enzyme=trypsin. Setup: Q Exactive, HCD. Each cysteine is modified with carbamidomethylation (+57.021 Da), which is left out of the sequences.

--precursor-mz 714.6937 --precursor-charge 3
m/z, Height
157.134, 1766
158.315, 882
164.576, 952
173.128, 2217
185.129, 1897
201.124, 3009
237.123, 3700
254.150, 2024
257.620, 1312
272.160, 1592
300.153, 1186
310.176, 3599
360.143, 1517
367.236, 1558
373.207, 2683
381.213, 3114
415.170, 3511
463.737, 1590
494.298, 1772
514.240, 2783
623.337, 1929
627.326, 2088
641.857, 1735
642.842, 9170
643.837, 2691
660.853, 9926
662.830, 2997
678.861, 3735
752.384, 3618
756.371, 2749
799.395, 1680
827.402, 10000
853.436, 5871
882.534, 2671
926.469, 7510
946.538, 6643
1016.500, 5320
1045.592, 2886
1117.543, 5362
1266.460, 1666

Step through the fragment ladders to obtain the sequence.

The precursor at m/z 714.6937, charge 3+, has a neutral mass of 2141.059 Da.

y series, reading in from the C-terminus, initial value water plus a proton (19.018):
y2 310.176: +291.158 = possibly K + Y
y3 381.213: +71.037 = A
y4 494.298: +113.085 = L/I
y5 623.337: +129.039 = E
y6 752.384: +129.047 = E
y7 853.436: +101.052 = T
y8 1016.500: +163.064 = Y
y9 1117.543: +101.043 = T
From the final y ion to the full peptide (MH+): 1024.52 = an open gap

b series, read from the N-terminus, starting from a proton (1.007):
b? 415.170: +414.163 = an open gap
b? 514.240: +99.070 = V
b? 627.326: +113.086 = L/I
b? 756.371: +129.045 = E
b? 827.402: +71.031 = A
b? 926.469: +99.067 = V

Joining the ladders at b 926.469 and y 1117.543: 99.06 = V

From these steps alone: <gap 414.163>VLEAVVTYTEELA<gap 291.158>. Each L may be isoleucine.

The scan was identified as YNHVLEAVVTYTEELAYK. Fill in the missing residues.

YNH accounts for the 414.163 gap (calc. 414.165).
YK accounts for the 291.158 gap (calc. 291.158).
Peptide mass: 2141.068 Da (calculated).

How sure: 0.99
Peak assignments: internal-LA-CO = 157.134, internal-VT-CO = 173.128, internal-LA = 185.129, internal-VT = 201.124, b4++ = 257.620, internal-EAV = 300.153, y2 = 310.176, internal-TEE = 360.143, y3 = 381.213, b3 = 415.170, b8++ = 463.737, y4 = 494.298, b4 = 514.240, y5 = 623.337, b5 = 627.326, y6 = 752.384, b6 = 756.371, b7 = 827.402, y7 = 853.436, b8 = 926.469, y8 = 1016.500, y9 = 1117.543